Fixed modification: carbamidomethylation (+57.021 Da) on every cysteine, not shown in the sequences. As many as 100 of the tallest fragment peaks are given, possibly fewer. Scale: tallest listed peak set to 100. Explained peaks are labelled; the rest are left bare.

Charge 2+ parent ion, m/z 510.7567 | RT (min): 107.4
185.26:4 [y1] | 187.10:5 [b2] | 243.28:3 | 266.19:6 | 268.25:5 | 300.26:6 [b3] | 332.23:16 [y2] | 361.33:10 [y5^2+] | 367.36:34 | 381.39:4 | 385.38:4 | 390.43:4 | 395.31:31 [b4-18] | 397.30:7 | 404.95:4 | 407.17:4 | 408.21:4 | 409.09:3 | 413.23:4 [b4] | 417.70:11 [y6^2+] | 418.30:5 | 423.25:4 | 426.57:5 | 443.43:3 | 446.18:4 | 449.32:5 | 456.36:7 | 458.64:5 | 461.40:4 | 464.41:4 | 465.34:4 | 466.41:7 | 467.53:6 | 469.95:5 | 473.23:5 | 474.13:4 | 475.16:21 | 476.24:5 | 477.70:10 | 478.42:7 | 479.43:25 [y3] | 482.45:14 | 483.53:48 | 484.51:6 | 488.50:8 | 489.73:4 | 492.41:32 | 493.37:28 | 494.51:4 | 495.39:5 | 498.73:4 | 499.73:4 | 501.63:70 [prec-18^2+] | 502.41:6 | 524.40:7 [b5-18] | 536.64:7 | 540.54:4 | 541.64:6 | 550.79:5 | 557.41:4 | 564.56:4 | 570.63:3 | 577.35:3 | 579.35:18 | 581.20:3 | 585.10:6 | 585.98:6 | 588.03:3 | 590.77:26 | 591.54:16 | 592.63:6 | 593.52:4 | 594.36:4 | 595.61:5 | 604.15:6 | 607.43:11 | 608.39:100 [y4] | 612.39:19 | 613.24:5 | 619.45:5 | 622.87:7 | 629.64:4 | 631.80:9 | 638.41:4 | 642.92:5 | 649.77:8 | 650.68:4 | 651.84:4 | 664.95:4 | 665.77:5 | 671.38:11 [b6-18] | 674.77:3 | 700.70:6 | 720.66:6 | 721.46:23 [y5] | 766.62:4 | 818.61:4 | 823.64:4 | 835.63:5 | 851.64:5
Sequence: EGLIEM(ox)FR(+10)
Reliability: 99%
Modified residues: oxidation on M6 and a heavy SILAC label on R8 | Formula: C38[13C]6H71N7[15N]4O14S | Monoisotopic mass: 1019.4985 Da | Mass error: +0.3 ppm | Bond coverage: 6 of 7 | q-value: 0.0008 | From protein: DNA-directed RNA polymerase subunit beta (rpoB, A6QEJ4) | Location: 43-50 | Taxon: Staphylococcus aureus | Measured neutral mass: 1019.499 Da | Stretches of unproven order: E1-G2

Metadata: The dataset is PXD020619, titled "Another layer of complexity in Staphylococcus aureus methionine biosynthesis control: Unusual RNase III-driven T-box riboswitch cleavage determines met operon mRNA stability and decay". Sample from Staphylococcus aureus subsp. aureus str. Newman. Peptides were produced with trypsin as the protease. Frag. method: CID. Fragment masses are of low resolution, good to about 0.5 m/z.